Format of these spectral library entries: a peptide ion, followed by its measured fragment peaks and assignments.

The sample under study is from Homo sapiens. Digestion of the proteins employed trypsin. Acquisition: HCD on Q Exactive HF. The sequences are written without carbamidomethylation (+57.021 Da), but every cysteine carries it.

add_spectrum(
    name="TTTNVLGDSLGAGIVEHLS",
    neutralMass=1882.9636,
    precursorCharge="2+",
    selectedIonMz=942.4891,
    moz=np.array([130.086,185.092,203.102,212.104,214.118,216.097,286.139,315.167,356.194,400.184,416.214,418.191,464.214,472.241,481.242,482.229,485.234,489.265,499.251,500.233,517.262,534.285,584.303,585.322,612.336,754.406,777.420,805.457,825.448,882.465,914.493,995.547,1036.510,1082.589,1149.601,1197.613,1254.634,1262.678,1367.710,1466.781]),
    y=np.array([9,11,17,9,10,30,12,26,23,19,10,25,9,12,12,10,13,15,15,19,45,9,25,9,9,17,15,10,11,29,19,13,15,27,29,17,100,12,80,11]),
    label=["","b2-18","b2","","int(NV)","int(TN)","b3-18","int(TNV)","y3","b4-18","int(TTNV)","b4","","","","","y4","y10-18^2+","b5-18","b5-17","b5","","y5","","b6-18","y7","","","y8","y9","","y10","","y11","","y12","y13","","y14","y15"]
)
Confidence in the match: 0.99

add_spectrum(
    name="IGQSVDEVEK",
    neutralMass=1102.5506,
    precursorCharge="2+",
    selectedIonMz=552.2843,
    moz=np.array([84.045,84.081,86.097,101.071,102.055,110.072,115.086,129.102,136.076,143.118,147.113,171.112,175.119,186.087,200.139,213.087,215.138,241.081,243.133,246.156,258.145,276.155,299.172,355.696,375.225,458.223,531.322,543.268,613.329,619.293,660.366,705.827,710.383,718.355,805.394,846.428,903.466,973.454,974.485,990.472]),
    y=np.array([12,19,100,19,10,7,3,24,4,4,8,9,8,5,3,4,14,4,7,4,5,5,4,4,4,9,4,6,6,8,3,4,6,7,19,4,3,4,4,23]),
    label=["imm(E-18)","imm(K-17)","imm(L/I)","imm(Q)","imm(E)","","","y1-18","","a2","y1","b2","","int(GQ)","","","","","","","y2-18","y2","b3","","y3","y8-18^2+","","","","y5","","","","y6","y7","","","y9-17","","y9"]
)
Confidence in the match: 0.99